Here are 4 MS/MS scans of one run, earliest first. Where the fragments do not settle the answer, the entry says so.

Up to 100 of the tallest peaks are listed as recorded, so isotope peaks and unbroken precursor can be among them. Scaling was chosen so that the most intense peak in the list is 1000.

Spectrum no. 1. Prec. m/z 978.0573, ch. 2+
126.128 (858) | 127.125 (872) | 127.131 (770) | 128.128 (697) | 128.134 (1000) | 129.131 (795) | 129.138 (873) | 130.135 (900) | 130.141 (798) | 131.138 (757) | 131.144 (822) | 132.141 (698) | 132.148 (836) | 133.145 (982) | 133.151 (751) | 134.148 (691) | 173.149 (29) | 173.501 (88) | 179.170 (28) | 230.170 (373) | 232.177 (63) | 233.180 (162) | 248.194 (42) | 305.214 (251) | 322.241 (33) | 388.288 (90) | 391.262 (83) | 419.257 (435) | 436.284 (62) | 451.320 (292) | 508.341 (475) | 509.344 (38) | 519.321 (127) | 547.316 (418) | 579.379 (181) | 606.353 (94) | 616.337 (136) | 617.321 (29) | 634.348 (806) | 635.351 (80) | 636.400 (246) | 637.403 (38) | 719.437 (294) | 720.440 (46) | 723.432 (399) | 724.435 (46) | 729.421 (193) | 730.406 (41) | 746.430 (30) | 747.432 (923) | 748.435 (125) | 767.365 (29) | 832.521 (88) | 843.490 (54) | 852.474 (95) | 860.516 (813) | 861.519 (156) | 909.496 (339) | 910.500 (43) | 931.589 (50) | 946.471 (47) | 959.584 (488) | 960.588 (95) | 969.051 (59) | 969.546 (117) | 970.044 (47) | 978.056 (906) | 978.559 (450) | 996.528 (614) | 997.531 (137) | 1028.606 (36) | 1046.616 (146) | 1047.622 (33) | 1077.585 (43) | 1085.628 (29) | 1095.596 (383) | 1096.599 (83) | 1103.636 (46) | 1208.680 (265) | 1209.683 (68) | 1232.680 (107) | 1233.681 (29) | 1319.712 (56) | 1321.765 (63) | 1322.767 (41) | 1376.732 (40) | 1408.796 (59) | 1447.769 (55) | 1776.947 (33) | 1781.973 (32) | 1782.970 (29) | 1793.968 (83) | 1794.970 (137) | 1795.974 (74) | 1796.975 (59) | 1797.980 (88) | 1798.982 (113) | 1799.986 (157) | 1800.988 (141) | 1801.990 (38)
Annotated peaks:
m/z 126.13: reporter ion
m/z 127.13: reporter ion
m/z 127.13: reporter ion
m/z 128.13: reporter ion
m/z 128.13: reporter ion
m/z 129.13: reporter ion
m/z 129.14: reporter ion
m/z 130.14: reporter ion
m/z 130.14: reporter ion
m/z 131.14: reporter ion
m/z 131.14: reporter ion
m/z 132.14: reporter ion
m/z 132.15: reporter ion
m/z 133.15: reporter ion
m/z 133.15: reporter ion
m/z 134.15: reporter ion
m/z 305.21: tag ion
m/z 391.26: a1+
m/z 419.26: b1+
m/z 451.32: y1+
m/z 508.34: y2+
m/z 509.34: y2+ 13C
m/z 519.32: a2+
m/z 547.32: b2+
m/z 579.38: y3+
m/z 606.35: a3+
m/z 616.34: b3-H2O+
m/z 617.32: b3-NH3+
m/z 634.35: b3+
m/z 635.35: b3+ 13C
m/z 636.40: y4+
m/z 637.40: y4+ 13C
m/z 719.44: a4+
m/z 720.44: a4+ 13C
m/z 723.43: y5+
m/z 724.44: y5+ 13C
m/z 729.42: b4-H2O+
m/z 730.41: b4-NH3+
m/z 747.43: b4+
m/z 748.44: b4+ 13C
m/z 832.52: a5+
m/z 843.49: b5-NH3+
m/z 852.47: y6+
m/z 860.52: b5+
m/z 861.52: b5+ 13C
m/z 909.50: y7+
m/z 910.50: y7+ 13C
m/z 931.59: a6+
m/z 959.58: b6+
m/z 960.59: b6+ 13C
m/z 969.05: p-H2O++
m/z 969.55: p-NH3++
m/z 970.04: p-NH3++ 13C
m/z 978.06: p++
m/z 978.56: p++ 13C
m/z 996.53: y8+
m/z 997.53: y8+ 13C
m/z 1028.61: b7-H2O+
m/z 1046.62: b7+
m/z 1047.62: b7+ 13C
m/z 1077.59: y9-H2O+
m/z 1085.63: b8-H2O+
m/z 1095.60: y9+
m/z 1096.60: y9+ 13C
m/z 1103.64: b8+
m/z 1208.68: y10+
m/z 1209.68: y10+ 13C
m/z 1232.68: b9+
m/z 1233.68: b9+ 13C
m/z 1319.71: b10+
m/z 1321.77: y11+
m/z 1322.77: y11+ 13C
m/z 1376.73: b11+
m/z 1408.80: y12+
m/z 1447.77: b12+
Candidates:
#1 [TMTpro]-NQSIIVSGESGAGK[TMTpro] | firm
Molecular formula: C71[13C]14H145N19[15N]4O28

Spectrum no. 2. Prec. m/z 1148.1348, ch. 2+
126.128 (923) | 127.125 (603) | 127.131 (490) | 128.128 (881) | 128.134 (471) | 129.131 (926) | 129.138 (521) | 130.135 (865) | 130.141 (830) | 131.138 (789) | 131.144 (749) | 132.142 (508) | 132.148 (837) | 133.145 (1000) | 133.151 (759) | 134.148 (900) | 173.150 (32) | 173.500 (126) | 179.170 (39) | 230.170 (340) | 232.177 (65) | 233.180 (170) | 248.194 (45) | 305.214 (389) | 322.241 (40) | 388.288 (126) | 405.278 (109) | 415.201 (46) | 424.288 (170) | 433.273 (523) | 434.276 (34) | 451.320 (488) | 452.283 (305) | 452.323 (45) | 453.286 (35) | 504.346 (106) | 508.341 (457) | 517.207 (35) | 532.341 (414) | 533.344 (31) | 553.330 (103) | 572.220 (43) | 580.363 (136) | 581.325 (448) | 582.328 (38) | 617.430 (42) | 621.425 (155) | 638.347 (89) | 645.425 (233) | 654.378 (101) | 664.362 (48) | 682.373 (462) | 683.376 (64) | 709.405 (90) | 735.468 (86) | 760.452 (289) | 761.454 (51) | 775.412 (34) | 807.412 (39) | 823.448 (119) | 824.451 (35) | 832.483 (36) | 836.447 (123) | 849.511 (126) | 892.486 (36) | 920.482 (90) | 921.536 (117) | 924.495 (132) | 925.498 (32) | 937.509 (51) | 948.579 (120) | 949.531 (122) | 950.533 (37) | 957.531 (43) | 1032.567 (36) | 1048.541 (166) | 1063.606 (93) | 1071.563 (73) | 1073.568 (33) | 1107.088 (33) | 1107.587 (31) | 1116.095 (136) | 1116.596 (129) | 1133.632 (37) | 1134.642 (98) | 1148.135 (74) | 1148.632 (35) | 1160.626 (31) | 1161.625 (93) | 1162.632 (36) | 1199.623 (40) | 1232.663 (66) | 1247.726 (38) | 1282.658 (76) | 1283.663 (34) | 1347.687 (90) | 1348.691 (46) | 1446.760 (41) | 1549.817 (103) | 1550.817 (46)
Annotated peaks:
m/z 126.13: reporter ion
m/z 127.13: reporter ion
m/z 127.13: reporter ion
m/z 128.13: reporter ion
m/z 128.13: reporter ion
m/z 129.13: reporter ion
m/z 129.14: reporter ion
m/z 130.14: reporter ion
m/z 130.14: reporter ion
m/z 131.14: reporter ion
m/z 131.14: reporter ion
m/z 132.14: reporter ion
m/z 132.15: reporter ion
m/z 133.15: reporter ion
m/z 133.15: reporter ion
m/z 134.15: reporter ion
m/z 305.21: tag ion
m/z 405.28: a1+
m/z 433.27: b1+
m/z 434.28: b1+ 13C
m/z 451.32: y1+
m/z 452.32: y1+ 13C
m/z 504.35: a2+
m/z 508.34: y2+
m/z 517.21: int. IDC[Carbamidomethyl]Q
m/z 532.34: b2+
m/z 533.34: b2+ 13C
m/z 617.43: a3+
m/z 621.43: y3+
m/z 645.43: b3+
m/z 735.47: y4+
m/z 760.45: b4+
m/z 761.45: b4+ 13C
m/z 832.48: y5-NH3+
m/z 849.51: y5+
m/z 892.49: a5+
m/z 920.48: b5+
m/z 948.58: y6+
m/z 1048.54: b6+
m/z 1063.61: y7+
m/z 1133.63: a7+
m/z 1134.64: y8+
m/z 1148.14: p++
m/z 1148.63: p++ 13C
m/z 1161.63: b7+
m/z 1162.63: b7+ 13C
m/z 1232.66: b8+
m/z 1247.73: y9+
m/z 1347.69: b9+
m/z 1348.69: b9+ 13C
m/z 1446.76: b10+
Candidates:
#1 [TMTpro]-QVIDC[Carbamidomethyl]QLADVNNLGK[TMTpro] | firm
Molecular formula: C86[13C]14H169N23[15N]4O31S

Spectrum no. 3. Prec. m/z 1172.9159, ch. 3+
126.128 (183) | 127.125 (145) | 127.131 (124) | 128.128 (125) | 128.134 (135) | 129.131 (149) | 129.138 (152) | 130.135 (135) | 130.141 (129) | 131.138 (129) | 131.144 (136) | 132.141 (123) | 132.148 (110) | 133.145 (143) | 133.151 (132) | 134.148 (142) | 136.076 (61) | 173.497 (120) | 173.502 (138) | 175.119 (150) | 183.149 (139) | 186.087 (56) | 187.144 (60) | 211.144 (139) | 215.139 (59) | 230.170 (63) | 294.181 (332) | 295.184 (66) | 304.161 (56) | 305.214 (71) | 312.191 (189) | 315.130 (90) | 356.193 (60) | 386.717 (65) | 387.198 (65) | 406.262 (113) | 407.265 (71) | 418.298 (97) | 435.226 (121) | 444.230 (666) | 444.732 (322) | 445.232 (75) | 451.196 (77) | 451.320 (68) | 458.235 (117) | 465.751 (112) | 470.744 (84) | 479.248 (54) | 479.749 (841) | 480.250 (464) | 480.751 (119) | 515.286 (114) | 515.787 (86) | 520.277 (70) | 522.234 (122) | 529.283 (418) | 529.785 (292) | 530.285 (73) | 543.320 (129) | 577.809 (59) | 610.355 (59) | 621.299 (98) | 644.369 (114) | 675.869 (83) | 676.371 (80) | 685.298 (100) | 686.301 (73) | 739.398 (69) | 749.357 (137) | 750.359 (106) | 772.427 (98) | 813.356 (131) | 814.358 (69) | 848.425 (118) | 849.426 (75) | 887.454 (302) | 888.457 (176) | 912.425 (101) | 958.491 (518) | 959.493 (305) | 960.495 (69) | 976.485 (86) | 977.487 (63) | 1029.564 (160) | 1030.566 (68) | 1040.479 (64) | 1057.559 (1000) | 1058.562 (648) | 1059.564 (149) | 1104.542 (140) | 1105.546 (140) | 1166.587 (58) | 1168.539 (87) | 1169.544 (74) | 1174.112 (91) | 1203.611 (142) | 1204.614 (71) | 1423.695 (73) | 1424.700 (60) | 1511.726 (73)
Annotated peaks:
m/z 126.13: reporter ion
m/z 127.13: reporter ion
m/z 127.13: reporter ion
m/z 128.13: reporter ion
m/z 128.13: reporter ion
m/z 129.13: reporter ion
m/z 129.14: reporter ion
m/z 130.14: reporter ion
m/z 130.14: reporter ion
m/z 131.14: reporter ion
m/z 131.14: reporter ion
m/z 132.14: reporter ion
m/z 132.15: reporter ion
m/z 133.15: reporter ion
m/z 133.15: reporter ion
m/z 134.15: reporter ion
m/z 136.08: Y immonium
m/z 175.12: y1+
m/z 183.15: int. PL-CO
m/z 186.09: int. GQ
m/z 187.14: int. LT-CO
m/z 211.14: int. PL
m/z 215.14: int. LT
m/z 294.18: int. PLT-H2O
m/z 295.18: int. PLT-H2O 13C
m/z 304.16: y2+
m/z 305.21: tag ion
m/z 312.19: int. PLT
m/z 315.13: int. QDA
m/z 356.19: int. VQQ
m/z 386.72: b4++
m/z 387.20: y3-CH4SO+
m/z 406.26: b1+
m/z 435.23: b5-H2O++
m/z 444.23: b5++
m/z 444.73: b5++ 13C
m/z 445.23: b5++ 13C2
m/z 451.20: y3+
m/z 458.24: y4-CH4SO+
m/z 470.74: b6-H2O++
m/z 479.75: b6++
m/z 480.25: b6++ 13C
m/z 480.75: b6++ 13C2
m/z 520.28: b7-H2O++
m/z 522.23: y4+
m/z 529.28: b7++
m/z 529.79: b7++ 13C
m/z 530.29: b7++ 13C2
m/z 543.32: b2+
m/z 577.81: b8++
m/z 610.36: int. PLTLGQ
m/z 621.30: y5-CH4SO+
m/z 644.37: b3+
m/z 675.87: b10-H2O++
m/z 676.37: b10-H2O++ 13C
m/z 685.30: y5+
m/z 686.30: y5+ 13C
m/z 749.36: y6-CH4SO+
m/z 750.36: y6-CH4SO+ 13C
m/z 772.43: b4+
m/z 813.36: y6+
m/z 814.36: y6+ 13C
m/z 848.43: y7-CH4SO+
m/z 849.43: y7-CH4SO+ 13C
m/z 887.45: b5+
m/z 888.46: b5+ 13C
m/z 912.43: y7+
m/z 958.49: b6+
m/z 959.49: b6+ 13C
m/z 960.50: b6+ 13C2
m/z 976.49: y8-CH4SO+
m/z 977.49: y8-CH4SO+ 13C
m/z 1029.56: a7+
m/z 1030.57: a7+ 13C
m/z 1040.48: y8+
m/z 1057.56: b7+
m/z 1058.56: b7+ 13C
m/z 1059.56: b7+ 13C2
m/z 1104.54: y9-CH4SO+
m/z 1105.55: y9-CH4SO+ 13C
m/z 1166.59: b19-NH3++
m/z 1168.54: y9+
m/z 1169.54: y9+ 13C
m/z 1203.61: y10-CH4SO+
m/z 1204.61: y10-CH4SO+ 13C
m/z 1423.70: y12-CH4SO+
m/z 1424.70: y12-CH4SO+ 13C
Candidates:
#1 [TMTpro]-THTQDAVPLTLGQEFSGYVQQVQYAM[Oxidation]ER | firm
Molecular formula: C148[13C]7H239N39[15N]2O50S

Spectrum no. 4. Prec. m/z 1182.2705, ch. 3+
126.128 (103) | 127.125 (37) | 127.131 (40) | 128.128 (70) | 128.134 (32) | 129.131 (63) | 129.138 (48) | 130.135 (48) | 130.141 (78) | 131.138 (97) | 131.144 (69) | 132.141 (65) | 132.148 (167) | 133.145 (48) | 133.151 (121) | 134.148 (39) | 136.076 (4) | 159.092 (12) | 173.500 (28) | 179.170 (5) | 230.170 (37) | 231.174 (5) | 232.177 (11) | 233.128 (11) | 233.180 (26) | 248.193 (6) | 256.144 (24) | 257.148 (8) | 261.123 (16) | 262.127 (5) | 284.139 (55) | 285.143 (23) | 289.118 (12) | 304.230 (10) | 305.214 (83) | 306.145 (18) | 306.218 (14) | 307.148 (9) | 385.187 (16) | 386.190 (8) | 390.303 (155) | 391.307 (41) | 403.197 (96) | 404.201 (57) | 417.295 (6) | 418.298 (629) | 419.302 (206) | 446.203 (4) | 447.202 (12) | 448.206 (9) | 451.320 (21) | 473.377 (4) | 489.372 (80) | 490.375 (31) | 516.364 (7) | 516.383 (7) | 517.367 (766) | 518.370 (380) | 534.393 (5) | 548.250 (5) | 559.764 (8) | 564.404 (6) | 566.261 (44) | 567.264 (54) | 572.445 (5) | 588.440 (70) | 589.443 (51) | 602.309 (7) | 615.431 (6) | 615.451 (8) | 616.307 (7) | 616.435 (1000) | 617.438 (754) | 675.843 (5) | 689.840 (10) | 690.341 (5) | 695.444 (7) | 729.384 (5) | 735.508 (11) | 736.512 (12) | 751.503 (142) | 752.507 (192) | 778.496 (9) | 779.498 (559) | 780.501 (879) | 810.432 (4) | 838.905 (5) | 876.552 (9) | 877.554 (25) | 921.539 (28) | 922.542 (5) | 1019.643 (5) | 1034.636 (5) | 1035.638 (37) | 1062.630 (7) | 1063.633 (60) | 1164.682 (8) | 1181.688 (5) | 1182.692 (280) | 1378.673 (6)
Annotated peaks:
m/z 126.13: reporter ion
m/z 127.13: reporter ion
m/z 127.13: reporter ion
m/z 128.13: reporter ion
m/z 128.13: reporter ion
m/z 129.13: reporter ion
m/z 129.14: reporter ion
m/z 130.14: reporter ion
m/z 130.14: reporter ion
m/z 131.14: reporter ion
m/z 131.14: reporter ion
m/z 132.14: reporter ion
m/z 132.15: reporter ion
m/z 133.15: reporter ion
m/z 133.15: reporter ion
m/z 134.15: reporter ion
m/z 305.21: tag ion
m/z 306.22: tag ion 13C
m/z 451.32: y1+
m/z 559.76: b8++
m/z 564.40: y2+
m/z 616.31: b9++
m/z 689.84: b10++
m/z 690.34: b10++ 13C
m/z 695.44: y3+
m/z 729.38: b4+
m/z 838.91: b13++
m/z 921.54: y5+
m/z 922.54: y5+ 13C
m/z 1378.67: b10+
Candidates:
#1 [TMTpro]-GETHQGM[Oxidation]GLFPSNFVTADLTAEPEMIK[TMTpro] | tentative

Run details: Taxonomy: Rattus norvegicus. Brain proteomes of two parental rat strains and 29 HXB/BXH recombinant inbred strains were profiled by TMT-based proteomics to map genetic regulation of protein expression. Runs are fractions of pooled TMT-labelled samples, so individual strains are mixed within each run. Peptides were generated by digestion with trypsin. Acquired on Orbitrap Fusion with HCD.